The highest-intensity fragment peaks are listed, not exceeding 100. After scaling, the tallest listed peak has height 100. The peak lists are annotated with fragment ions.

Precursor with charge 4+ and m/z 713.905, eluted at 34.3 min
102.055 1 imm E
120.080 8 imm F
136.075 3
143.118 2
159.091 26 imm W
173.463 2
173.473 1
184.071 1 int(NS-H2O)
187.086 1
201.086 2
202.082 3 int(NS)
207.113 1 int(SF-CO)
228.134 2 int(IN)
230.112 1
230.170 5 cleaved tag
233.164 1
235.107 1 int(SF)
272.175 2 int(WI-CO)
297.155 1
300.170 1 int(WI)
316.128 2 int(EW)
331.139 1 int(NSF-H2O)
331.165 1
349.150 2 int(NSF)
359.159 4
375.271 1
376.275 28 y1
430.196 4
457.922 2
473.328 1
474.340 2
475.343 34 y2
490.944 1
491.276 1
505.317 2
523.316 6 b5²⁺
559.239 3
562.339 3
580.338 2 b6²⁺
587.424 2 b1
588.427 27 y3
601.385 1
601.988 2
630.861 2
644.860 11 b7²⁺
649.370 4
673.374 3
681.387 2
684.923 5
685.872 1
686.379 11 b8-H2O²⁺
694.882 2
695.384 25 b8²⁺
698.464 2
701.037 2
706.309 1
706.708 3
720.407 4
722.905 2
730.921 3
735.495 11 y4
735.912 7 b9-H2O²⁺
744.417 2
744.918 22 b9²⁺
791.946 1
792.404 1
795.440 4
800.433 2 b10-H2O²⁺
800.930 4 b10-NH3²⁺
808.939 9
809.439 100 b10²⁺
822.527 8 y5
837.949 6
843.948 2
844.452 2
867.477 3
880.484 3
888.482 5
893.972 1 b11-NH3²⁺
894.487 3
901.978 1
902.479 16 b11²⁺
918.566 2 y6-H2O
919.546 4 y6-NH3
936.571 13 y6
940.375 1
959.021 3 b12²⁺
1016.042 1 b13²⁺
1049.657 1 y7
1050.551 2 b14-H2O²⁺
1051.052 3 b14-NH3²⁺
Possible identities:
* (+229.16)-K(+229.16)LETDNETVEWINSFLVK(+229.16) (confident)
PTMs: a TMT 6/10/11-plex tag on the N-terminus, a TMT 6/10/11-plex tag on K1 and a TMT 6/10/11-plex tag on K18
Formula: C122[13C]12H213N26[15N]3O38
Monoisotopic mass: 2851.5940 Da
Bond coverage: 14 of 17
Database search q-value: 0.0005
Protein's organism: Chaetomium thermophilum
Neutral mass: 2851.591 Da

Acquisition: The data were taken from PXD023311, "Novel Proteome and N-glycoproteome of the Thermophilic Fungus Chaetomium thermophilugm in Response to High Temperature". Organism(s): Thermochaetoides thermophila. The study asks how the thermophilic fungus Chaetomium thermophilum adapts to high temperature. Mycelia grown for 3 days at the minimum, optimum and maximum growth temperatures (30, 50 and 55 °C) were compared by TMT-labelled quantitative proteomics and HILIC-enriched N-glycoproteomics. Sample conditions: strain: CGMCC 3.17990; material: mycelium; medium: CCM medium; time: 3 days growth; temperature: 30, 50 and 55 °C mixed in one TMT set; fraction: 11. Protease: trypsin. Setup: Q Exactive Plus, HCD.